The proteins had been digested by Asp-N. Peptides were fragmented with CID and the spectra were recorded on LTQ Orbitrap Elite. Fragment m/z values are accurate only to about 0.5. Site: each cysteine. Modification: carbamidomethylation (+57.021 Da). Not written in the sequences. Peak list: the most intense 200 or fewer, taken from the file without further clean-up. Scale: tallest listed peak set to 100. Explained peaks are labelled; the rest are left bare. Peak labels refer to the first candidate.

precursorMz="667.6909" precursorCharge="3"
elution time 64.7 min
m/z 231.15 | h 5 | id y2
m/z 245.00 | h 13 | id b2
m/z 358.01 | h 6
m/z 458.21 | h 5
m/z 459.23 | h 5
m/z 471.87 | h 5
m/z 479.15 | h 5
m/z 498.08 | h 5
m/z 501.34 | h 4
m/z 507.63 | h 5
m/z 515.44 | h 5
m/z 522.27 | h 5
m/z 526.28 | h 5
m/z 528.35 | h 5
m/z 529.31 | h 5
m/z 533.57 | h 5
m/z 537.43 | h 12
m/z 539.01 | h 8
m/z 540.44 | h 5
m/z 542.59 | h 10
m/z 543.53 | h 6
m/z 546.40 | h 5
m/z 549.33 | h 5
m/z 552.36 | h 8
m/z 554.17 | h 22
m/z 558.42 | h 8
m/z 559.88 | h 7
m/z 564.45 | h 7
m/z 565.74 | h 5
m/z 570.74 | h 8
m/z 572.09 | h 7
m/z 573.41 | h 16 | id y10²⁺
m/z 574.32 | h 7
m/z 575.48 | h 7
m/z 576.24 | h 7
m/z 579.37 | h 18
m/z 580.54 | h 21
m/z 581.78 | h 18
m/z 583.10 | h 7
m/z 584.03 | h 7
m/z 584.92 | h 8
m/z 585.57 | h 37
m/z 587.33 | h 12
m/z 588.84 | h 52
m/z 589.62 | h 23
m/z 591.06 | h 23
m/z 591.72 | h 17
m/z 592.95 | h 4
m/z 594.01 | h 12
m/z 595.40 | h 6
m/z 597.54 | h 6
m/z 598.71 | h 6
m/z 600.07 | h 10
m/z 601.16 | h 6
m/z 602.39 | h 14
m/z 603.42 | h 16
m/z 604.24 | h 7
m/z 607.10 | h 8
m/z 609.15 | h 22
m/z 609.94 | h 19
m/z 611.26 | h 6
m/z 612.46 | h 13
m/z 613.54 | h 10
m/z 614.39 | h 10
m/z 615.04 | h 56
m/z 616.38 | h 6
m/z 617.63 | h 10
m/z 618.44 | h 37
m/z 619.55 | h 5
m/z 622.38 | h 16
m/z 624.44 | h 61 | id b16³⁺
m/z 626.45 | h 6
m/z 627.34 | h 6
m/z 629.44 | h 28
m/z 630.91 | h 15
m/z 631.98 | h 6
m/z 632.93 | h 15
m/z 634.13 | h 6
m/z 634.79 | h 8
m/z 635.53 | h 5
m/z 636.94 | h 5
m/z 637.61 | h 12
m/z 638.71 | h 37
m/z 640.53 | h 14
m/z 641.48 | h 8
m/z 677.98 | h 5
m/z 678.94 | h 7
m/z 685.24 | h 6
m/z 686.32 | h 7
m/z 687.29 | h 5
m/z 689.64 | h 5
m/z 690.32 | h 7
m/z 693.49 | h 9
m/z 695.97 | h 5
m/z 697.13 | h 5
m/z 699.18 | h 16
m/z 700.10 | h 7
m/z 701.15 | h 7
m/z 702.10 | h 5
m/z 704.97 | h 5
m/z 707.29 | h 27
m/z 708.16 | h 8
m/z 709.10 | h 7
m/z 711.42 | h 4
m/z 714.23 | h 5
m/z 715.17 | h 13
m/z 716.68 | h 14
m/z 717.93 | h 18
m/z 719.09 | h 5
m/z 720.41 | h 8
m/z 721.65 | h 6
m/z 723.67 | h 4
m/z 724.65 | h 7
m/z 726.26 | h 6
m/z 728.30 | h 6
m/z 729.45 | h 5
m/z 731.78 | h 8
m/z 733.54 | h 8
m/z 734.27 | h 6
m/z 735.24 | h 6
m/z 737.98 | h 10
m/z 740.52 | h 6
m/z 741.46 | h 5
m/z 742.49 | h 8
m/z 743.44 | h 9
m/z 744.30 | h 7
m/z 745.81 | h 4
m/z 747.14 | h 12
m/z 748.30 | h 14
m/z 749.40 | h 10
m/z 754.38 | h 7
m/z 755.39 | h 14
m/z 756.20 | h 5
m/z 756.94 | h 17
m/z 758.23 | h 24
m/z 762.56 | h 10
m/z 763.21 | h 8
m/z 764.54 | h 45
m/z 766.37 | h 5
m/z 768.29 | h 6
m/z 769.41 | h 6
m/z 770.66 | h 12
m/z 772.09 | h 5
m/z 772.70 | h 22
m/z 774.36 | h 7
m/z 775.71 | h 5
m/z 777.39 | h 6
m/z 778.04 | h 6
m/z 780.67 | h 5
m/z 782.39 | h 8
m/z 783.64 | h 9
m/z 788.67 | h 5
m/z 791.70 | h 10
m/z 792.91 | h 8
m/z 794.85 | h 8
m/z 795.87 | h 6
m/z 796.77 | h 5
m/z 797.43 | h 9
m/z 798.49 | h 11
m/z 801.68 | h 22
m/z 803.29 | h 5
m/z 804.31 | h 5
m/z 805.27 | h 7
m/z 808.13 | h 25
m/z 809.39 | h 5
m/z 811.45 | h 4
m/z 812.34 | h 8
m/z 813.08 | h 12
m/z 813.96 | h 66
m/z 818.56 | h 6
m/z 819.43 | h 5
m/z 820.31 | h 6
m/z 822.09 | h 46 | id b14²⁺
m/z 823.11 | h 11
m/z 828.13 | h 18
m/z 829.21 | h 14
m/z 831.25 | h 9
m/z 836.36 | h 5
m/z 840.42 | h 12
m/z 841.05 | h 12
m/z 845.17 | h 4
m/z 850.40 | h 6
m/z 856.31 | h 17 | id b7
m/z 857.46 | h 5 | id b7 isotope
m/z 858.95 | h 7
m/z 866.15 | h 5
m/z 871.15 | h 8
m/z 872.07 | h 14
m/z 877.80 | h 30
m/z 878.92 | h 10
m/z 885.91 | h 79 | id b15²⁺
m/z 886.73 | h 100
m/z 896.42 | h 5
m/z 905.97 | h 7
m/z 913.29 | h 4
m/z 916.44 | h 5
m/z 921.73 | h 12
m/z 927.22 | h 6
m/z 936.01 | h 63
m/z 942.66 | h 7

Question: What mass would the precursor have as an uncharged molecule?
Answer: A neutral mass of 2000.051 Da follows from (m/z − 1.00728) × 3.

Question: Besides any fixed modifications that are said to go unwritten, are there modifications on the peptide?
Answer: None to report.

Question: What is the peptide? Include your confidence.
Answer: DELVRNETKNRGMVQVL - very strong

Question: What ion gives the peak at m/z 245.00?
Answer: The ion b2 accounts for m/z 245.00: the first 2 residues (DE), charge 1+.

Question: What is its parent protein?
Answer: Ribosome maturation protein sdo1 (sdo1, O14179), residues 223 to 239.